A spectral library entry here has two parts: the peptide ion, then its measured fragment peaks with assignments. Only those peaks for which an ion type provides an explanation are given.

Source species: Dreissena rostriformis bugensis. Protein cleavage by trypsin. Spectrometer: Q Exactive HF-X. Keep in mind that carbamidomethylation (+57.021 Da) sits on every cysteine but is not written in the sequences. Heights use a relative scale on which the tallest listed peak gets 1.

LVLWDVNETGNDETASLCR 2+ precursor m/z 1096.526
159.091 [0.33] (immonium W)
175.119 [0.28] (y1)
185.165 [0.39] (a2)
213.159 [1.00] (b2)
326.245 [0.52] (b3)
335.148 [0.24] (y2)
401.180 [0.14] (internal WDV)
415.196 [0.77] (internal LWD)
448.233 [0.19] (y3)
514.263 [0.34] (internal VLWD)
535.265 [0.45] (y4)
606.301 [0.39] (y5)
609.335 [0.14] (b5-H2O)
627.347 [0.20] (b5)
707.346 [0.35] (y6)
1448.602 [0.28] (y13-H2O)
Confidence in the match: 90%

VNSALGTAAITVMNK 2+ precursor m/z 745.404
104.053 [0.25] (immonium M)
129.102 [0.70] (y1-H2O)
214.119 [0.70] (b2)
261.155 [0.34] (y2)
273.120 [0.54] (internal NSA)
283.139 [0.67] (b3-H2O)
301.151 [0.54] (b3)
354.177 [0.51] (b4-H2O)
392.197 [0.53] (y3)
491.267 [0.32] (y4)
592.313 [0.61] (y5)
847.474 [0.29] (y8)
948.513 [0.28] (y9)
1005.539 [1.00] (y10)
1118.622 [0.42] (y11)
Confidence in the match: 99%

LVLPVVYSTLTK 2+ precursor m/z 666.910
129.102 [0.29] (y1-H2O)
130.086 [0.12] (y1-NH3)
136.075 [0.24] (immonium Y)
147.113 [0.23] (y1)
185.165 [0.78] (a2)
213.160 [1.00] (b2)
296.196 [0.18] (internal PVV)
504.291 [0.23] (y9 2+)
549.324 [0.14] (y5)
712.383 [0.34] (y6)
811.456 [0.57] (y7)
910.519 [0.22] (y8)
1007.577 [0.61] (y9)
1120.660 [0.13] (y10)
Confidence in the match: 99%